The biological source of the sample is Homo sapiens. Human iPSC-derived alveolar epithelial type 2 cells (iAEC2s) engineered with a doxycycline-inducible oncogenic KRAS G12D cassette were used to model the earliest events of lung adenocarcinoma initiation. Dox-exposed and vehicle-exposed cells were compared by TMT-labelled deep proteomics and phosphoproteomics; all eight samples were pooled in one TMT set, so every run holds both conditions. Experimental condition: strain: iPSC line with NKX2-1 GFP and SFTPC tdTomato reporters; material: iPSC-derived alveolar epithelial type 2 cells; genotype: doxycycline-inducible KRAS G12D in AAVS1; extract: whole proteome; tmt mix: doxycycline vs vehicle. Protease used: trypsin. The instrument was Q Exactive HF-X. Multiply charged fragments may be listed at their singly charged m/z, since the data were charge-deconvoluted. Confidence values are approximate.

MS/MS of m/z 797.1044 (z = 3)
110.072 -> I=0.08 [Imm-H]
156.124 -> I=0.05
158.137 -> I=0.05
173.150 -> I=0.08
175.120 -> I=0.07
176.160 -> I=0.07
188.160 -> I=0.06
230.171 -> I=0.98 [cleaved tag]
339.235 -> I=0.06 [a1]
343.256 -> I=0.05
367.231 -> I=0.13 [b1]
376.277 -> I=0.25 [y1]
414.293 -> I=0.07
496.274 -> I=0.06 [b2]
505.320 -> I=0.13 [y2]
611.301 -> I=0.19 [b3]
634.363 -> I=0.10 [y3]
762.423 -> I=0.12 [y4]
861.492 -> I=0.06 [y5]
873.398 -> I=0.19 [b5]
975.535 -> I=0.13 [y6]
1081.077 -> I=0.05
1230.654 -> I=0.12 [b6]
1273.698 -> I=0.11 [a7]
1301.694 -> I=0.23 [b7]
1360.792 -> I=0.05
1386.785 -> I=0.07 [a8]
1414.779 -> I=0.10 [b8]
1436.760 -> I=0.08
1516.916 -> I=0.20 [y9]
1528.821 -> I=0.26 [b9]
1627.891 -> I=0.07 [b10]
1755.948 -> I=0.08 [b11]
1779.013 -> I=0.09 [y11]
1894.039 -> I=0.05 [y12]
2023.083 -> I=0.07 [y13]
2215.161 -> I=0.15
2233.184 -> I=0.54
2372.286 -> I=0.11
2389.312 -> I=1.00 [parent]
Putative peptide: (tmt)-HEDFDK(tmt)AINVQEEK(tmt) - firm, 99%
Modified residues: a TMT 6/10/11-plex tag on the N-terminus, a TMT 6/10/11-plex tag on K6 and a TMT 6/10/11-plex tag on K14
Molecular formula: C97[13C]12H172N23[15N]3O33
Calculated monoisotopic mass: 2388.2894 Da
Precursor mass error: +0.8 ppm
Protein: Spectrin alpha chain, non-erythrocytic 1 (SPTAN1, Q13813)
Residues: 1487-1500
Measured neutral mass: 2388.291 Da
Residues whose order the peaks leave open: F4-D5